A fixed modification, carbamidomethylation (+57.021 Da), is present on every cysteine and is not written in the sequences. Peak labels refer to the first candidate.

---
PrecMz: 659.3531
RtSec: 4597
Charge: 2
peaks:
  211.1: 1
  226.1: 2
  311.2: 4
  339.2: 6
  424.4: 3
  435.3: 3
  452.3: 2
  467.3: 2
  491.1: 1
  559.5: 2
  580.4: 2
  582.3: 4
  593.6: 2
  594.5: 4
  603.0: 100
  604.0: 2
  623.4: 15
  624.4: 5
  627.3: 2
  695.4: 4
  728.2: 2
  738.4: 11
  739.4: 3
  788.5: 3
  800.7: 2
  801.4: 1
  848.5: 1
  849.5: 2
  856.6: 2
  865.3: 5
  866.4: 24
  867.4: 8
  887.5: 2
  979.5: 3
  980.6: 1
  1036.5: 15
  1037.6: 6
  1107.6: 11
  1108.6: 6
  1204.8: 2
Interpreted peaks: 435.3: y3 +FIR; 623.4: y5 +GM; 738.4: y6 +D; 866.4: y7 +Q; 979.5: y8 +I; 1036.5: y9 +G; 1107.6: y10 +A; 1204.8: y11 +P; 603.0: y11^2+; 211.1: b2 +IP; 339.2: b4 +AG; 452.3: b5 +I; 580.4: b6 +Q; 695.4: b7 +D; 865.3: b9-H2O; 311.2: a4; 424.4: a5; 624.4: y5 M+1; 739.4: y6 M+1; 867.4: y7 M+1; 980.6: y8 M+1; 1037.6: y9 M+1; 1108.6: y10 M+1
Rank 1: IPAGIQDGMFIR
Assignment confidence: very high, 99%
Alternative assignments: none found
Formula: C59H96N16O16S; Calculated mass: 1316.6911 Da; Intensity explained: 87%; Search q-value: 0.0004; Source protein: Chaperone protein DnaJ (dnaJ, Q601X8); Position in protein: 229-240; Taxon: Mesomycoplasma hyopneumoniae; Observed mass: 1316.692 Da; Residues whose order the peaks leave open: G8-M9, F10-R12

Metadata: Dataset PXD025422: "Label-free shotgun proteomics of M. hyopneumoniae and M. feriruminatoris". The study's record names Mesomycoplasma hyopneumoniae 232 and Mycoplasma feriruminatoris. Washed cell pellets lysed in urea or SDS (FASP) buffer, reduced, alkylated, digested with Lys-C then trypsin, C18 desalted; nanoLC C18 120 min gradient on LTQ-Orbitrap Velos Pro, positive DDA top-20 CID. Recorded for this sample: strain: 232; material: cells; medium: Hayflick medium without glucose with 0.5% sodium pyruvate; time: 48 h growth. Enzyme: trypsin. Tandem mass spectra were obtained on LTQ Orbitrap Velos by means of CID fragmentation. Fragment m/z values are accurate only to about 0.5.